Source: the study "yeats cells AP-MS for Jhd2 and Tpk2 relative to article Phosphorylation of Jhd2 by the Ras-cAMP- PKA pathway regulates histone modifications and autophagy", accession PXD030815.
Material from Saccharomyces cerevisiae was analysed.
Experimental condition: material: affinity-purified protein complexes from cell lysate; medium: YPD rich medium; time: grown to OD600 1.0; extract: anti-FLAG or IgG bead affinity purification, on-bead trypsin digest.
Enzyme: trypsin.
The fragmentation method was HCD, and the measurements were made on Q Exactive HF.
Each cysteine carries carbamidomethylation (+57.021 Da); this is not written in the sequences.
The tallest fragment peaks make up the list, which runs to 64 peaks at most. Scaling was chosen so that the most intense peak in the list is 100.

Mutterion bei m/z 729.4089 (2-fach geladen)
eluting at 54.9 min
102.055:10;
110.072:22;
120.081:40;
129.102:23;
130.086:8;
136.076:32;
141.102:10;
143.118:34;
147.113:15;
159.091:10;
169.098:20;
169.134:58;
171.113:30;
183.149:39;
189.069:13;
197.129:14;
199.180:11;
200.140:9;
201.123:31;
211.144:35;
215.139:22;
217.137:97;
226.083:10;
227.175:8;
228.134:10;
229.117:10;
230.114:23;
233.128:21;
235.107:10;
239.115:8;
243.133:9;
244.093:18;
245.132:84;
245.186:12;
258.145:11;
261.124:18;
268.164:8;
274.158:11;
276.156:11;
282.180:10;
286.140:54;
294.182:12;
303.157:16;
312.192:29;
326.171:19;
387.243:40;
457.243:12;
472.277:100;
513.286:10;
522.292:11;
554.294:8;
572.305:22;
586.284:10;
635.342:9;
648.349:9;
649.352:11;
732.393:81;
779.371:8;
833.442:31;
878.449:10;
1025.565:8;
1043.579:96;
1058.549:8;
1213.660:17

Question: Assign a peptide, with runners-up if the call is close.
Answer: IMGLPLTPYPVEK
Estimated confidence: 99%

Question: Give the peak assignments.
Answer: 102.055 is imm E | 129.102 is y1-H2O+ | 130.086 is y1-NH3+ | 136.076 is imm Y | 143.118 is internal GL-CO | 147.113 is y1+ | 169.134 is internal PV-CO | 171.113 is internal GL | 183.149 is internal LP-CO | 189.069 is internal MG | 197.129 is internal PV | 201.123 is internal VE-CO | 211.144 is internal LP | 215.139 is internal LT | 217.137 is a2+ | 229.117 is internal VE | 233.128 is internal PY-CO | 245.132 is b2+ | 258.145 is y2-H2O+ | 261.124 is internal PY | 268.164 is internal GLP | 274.158 is a3+ | 276.156 is y2+ | 294.182 is internal PLT-H2O | 312.192 is internal PLT | 326.171 is internal PVE | 457.243 is internal PYPV | 472.277 is y4+ | 513.286 is y9-H2O++ | 522.292 is y9++ | 572.305 is internal PLTPY | 586.284 is internal PYPVE | 635.342 is y5+ | 732.393 is y6+ | 833.442 is y7+ | 1025.565 is y9-H2O+ | 1043.579 is y9+

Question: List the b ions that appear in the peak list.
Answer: b2.